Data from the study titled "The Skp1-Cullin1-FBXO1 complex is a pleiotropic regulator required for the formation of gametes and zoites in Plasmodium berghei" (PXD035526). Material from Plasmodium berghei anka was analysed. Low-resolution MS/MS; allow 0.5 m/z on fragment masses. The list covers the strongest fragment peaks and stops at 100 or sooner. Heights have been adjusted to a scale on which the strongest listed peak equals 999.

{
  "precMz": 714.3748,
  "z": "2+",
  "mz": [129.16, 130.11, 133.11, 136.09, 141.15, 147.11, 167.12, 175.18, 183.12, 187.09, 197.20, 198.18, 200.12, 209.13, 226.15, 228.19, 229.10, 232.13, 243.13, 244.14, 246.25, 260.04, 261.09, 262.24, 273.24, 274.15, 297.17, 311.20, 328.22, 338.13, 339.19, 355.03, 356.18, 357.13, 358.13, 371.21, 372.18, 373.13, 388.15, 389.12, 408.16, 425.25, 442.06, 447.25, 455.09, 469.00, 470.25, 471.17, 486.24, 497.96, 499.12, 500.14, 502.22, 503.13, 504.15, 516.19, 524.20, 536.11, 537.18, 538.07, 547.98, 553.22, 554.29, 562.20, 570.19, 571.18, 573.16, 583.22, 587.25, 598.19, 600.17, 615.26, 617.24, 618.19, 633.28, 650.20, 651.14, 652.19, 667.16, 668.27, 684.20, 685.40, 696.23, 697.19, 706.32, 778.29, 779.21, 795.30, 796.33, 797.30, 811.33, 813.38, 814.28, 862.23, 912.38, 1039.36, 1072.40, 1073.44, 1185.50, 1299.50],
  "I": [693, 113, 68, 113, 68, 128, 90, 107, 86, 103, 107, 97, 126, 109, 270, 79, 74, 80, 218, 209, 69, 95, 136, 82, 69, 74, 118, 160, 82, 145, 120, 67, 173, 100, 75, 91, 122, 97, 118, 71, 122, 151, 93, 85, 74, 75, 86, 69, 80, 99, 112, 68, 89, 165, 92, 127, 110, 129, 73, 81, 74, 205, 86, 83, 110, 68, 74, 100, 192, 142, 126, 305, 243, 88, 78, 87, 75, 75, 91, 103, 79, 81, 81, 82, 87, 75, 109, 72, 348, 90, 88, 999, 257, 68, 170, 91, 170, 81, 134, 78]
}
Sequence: KNIC(+57.02)VPVNNQNK (99%)
Modifications: carbamidomethylation on C4
Calculated monoisotopic mass: 1426.7351 Da
Cleavages seen: 10 of 11
Measured neutral mass: 1426.735 Da
Stretches of unproven order: P6-V7
Explained peaks:
- 129.16: y1-H2O
- 147.11: y1
- 226.15: b2-NH3
- 243.13: b2
- 261.09: y2
- 328.22: a3
- 338.13: b3-H2O
- 356.18: b3
- 371.21: y3-H2O
- 389.12: y3
- 499.12: b4-NH3
- 503.13: y4
- 516.19: b4
- 587.25: a5
- 598.19: b5-NH3
- 600.17: y5-NH3
- 615.26: b5
- 617.24: y5
- 618.19: y5 M+1
- 795.30: y7-H2O
- 796.33: y7-NH3
- 797.30: y7-NH3 M+1
- 811.33: b7
- 813.38: y7
- 814.28: y7 M+1
- 912.38: y8
- 1072.40: y9
- 1073.44: y9 M+1
- 1185.50: y10
- 1299.50: y11